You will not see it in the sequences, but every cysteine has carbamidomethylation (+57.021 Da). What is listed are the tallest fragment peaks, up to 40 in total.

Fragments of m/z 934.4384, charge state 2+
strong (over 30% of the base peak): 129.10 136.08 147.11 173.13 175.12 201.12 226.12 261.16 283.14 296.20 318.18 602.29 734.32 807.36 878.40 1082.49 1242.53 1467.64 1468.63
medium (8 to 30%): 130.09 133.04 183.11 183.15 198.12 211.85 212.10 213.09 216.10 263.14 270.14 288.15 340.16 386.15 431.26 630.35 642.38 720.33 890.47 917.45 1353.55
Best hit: LSLSPQCGFASCEIGNK 99%
Mods: only the fixed ones
Monoisotopic mass: 1866.8604 Da
Precursor error: +1.0 ppm
Share of listed intensity explained: 66%
Bonds covered: 11 of 16
Measured neutral mass: 1866.862 Da
Residues the ladder does not order: L1-S2, L3-S4, P5-Q6, G8-F9, C12-E13
Assignments:
y1-H2O: 129.10
y1-NH3: 130.09
imm(C(cam)): 133.04
y1: 147.11
a2: 173.13
b2-H2O: 183.11
int PQ-CO: 198.12
b2: 201.12
int PQ: 226.12
y2: 261.16
int SLS-H2O: 270.14
int SLS: 288.15
b3-H2O: 296.20
y3: 318.18
int PQC: 386.15
y4: 431.26
y6: 720.33
y13++: 734.32
y7: 807.36
y8: 878.40
y10: 1082.49
y11: 1242.53
y12-NH3: 1353.55
y13: 1467.64

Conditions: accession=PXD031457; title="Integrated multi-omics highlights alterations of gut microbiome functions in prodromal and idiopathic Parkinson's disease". Sample details: organism: human gut metagenome; material: feces. Digestion: trypsin. Source instrument: Q Exactive HF.